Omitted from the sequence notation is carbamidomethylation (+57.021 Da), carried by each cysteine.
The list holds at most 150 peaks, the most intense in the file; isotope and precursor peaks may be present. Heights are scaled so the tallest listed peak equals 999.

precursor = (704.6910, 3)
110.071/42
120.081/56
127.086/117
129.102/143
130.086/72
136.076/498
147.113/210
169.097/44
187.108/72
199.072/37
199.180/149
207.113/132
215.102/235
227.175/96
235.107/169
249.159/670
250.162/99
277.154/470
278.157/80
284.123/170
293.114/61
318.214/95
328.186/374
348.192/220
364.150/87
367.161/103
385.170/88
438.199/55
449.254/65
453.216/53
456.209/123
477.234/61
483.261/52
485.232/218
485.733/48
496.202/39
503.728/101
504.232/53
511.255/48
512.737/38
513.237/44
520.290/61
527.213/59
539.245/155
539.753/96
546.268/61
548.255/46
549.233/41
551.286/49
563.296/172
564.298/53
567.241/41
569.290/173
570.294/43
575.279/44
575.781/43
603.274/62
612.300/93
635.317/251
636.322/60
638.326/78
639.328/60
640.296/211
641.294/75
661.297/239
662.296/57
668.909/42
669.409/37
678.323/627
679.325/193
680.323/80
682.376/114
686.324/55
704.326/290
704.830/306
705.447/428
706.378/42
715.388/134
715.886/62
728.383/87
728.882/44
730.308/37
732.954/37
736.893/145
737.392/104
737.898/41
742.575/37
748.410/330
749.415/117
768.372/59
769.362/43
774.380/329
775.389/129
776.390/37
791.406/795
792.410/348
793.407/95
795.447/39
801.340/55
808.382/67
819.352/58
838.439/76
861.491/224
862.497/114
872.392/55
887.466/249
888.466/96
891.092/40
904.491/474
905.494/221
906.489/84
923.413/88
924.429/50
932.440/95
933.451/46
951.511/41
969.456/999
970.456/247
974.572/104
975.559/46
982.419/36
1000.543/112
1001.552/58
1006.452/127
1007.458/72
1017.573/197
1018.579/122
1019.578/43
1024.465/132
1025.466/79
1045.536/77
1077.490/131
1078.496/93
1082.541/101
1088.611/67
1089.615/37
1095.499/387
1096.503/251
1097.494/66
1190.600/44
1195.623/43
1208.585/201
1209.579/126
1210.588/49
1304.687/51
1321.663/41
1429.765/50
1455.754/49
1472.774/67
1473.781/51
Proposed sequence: LYAYEPADTALLLDNMK(carb)K
Certainty: 90%
Next best: none found
PTMs: carbamylation on K17
Molecular formula: C95H150N22O30S
Calculated monoisotopic mass: 2111.0609 Da
Error: -4.6 ppm
Intensity explained: 60%
Backbone bonds with an ion: 15 of 17
From protein: Anterior gradient protein 2 homolog (AGR2, O95994)
Position in protein: 149-166
Protein's organism: Homo sapiens
Fragment annotation: 129.102: y(1)-18 | 130.086: y(1)-17 | 136.076: imm(Y) | 147.113: y(1) | 169.097: int(PA) | 199.180: int(LL-28) | 207.113: int(YA-28) | 227.175: int(LL) | 235.107: int(YA) | 249.159: a(2) | 250.162: a(2)+i | 277.154: b(2) | 278.157: b(2)+i | 284.123: int(PAD) | 293.114: int(YE) | 318.214: y(2) | 348.192: b(3) | 364.150: int(AYE) | 385.170: int(PADT) | 449.254: y(3) | 456.209: int(PADTA) | 483.261: a(4) | 511.255: b(4) | 527.213: int(YAYE) | 546.268: y(4)-17 | 563.296: y(4) | 564.298: y(4)+i | 569.290: int(PADTAL) | 570.294: int(PADTAL)+i | 612.300: a(5) | 640.296: b(5) | 641.294: b(5)+i | 661.297: y(5)-17 | 662.296: y(5)-17+i | 678.323: y(5) | 679.325: y(5)+i | 680.323: y(5)+2i | 728.383: y(13)-17(2+) | 728.882: y(13)-17(2+)+i | 736.893: y(13)(2+) | 737.392: y(13)(2+)+i | 737.898: y(13)(2+)+2i | 774.380: y(6)-17 | 775.389: y(6)-17+i | 776.390: y(6)-17+2i | 791.406: y(6) | 792.410: y(6)+i | 793.407: y(6)+2i | 808.382: b(7) | 887.466: y(7)-17 | 888.466: y(7)-17+i | 904.491: y(7) | 905.494: y(7)+i | 923.413: b(8) | 1000.543: y(8)-17 | 1001.552: y(8)-17+i | 1006.452: b(9)-18 | 1007.458: b(9)-18+i | 1017.573: y(8) | 1018.579: y(8)+i | 1019.578: y(8)+2i | 1024.465: b(9) | 1025.466: b(9)+i | 1077.490: b(10)-18 | 1078.496: b(10)-18+i | 1088.611: y(9) | 1089.615: y(9)+i | 1095.499: b(10) | 1096.503: b(10)+i | 1208.585: b(11) | 1209.579: b(11)+i | 1210.588: b(11)+2i | 1304.687: y(11) | 1321.663: b(12) | 1455.754: y(13)-17 | 1472.774: y(13) | 1473.781: y(13)+i

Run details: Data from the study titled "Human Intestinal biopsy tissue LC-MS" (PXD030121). This one is from Homo sapiens. The sample: material: colon biopsy tissue; clinical group: severe ulcerative colitis; treatment: none (no infliximab history). The digest was prepared with trypsin. MS/MS on Orbitrap Exploris 480, fragmentation by HCD.